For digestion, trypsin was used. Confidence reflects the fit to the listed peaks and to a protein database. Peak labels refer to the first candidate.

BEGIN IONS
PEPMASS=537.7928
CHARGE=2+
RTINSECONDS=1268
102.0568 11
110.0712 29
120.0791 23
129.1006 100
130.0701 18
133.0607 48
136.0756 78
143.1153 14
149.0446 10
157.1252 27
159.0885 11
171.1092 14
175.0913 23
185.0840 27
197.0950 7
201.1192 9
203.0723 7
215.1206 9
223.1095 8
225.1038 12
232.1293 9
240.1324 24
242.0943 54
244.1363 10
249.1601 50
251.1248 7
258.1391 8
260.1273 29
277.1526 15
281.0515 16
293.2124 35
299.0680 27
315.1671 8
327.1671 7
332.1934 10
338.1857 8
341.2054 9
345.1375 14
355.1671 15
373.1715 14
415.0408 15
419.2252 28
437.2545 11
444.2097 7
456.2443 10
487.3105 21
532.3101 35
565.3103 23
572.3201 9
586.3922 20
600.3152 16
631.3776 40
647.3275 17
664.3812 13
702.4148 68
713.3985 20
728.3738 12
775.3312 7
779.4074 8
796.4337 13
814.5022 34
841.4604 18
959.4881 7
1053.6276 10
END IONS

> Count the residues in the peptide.
11 residues in total.

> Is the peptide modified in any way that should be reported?
Negative.

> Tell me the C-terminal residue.
That is lysine (K).

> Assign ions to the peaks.
y1-H2O+ (129.1006); y7+ (702.4148); y6+ (631.3776); y5+ (532.3101); y4+ (419.2252); b4+ (373.1715); y3+ (332.1934); y3-NH3+ (315.1671); b5+ (444.2097)

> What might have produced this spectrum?
DSGLAVISNAK (confident)

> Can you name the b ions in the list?
b4 and b5.

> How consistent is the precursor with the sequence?
m/z calculated: 537.7931. Resulting error: -0.6 ppm.